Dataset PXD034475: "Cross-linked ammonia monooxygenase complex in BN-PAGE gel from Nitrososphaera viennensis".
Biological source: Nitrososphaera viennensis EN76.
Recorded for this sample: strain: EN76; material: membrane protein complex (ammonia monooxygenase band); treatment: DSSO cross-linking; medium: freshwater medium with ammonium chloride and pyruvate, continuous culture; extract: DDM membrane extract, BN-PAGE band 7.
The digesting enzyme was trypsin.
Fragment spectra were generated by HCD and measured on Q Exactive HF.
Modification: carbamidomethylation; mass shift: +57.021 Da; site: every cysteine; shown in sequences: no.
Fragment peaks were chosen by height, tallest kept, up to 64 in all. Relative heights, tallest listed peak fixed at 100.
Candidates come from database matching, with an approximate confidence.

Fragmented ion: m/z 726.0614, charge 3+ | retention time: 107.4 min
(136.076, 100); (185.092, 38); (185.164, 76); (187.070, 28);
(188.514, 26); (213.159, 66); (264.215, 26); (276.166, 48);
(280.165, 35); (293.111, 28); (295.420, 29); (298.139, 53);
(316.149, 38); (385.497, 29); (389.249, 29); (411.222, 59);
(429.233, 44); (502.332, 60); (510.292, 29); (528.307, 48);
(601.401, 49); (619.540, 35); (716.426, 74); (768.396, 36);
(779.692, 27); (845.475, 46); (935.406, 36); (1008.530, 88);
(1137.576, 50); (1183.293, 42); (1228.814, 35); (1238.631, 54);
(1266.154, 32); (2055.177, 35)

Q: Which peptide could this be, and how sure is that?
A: VIDTVIPSLTEYEDVLITR
Confidence in the match: high
Could also be: none close

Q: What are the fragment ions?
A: 136.076 = imm(Y) | 185.092 = internal PS | 185.164 = a2+ | 213.159 = b2+ | 276.166 = y2+ | 293.111 = internal EY | 298.139 = internal DTV-H2O | 316.149 = internal DTV | 389.249 = y3+ | 411.222 = b4-H2O+ | 429.233 = b4+ | 502.332 = y4+ | 510.292 = b5-H2O+ | 528.307 = b5+ | 601.401 = y5+ | 716.426 = y6+ | 768.396 = y13++ | 845.475 = y7+ | 1008.530 = y8+ | 1137.576 = y9+ | 1238.631 = y10+

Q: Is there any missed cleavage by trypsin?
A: Missed sites: 0.

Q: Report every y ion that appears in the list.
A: y2, y3, y4, y5, y6, y7, y8, y9, y10 and y13.

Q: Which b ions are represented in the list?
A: b2, b4 and b5.

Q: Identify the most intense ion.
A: At m/z 136.076: imm(Y), corresponding to the immonium ion of tyrosine.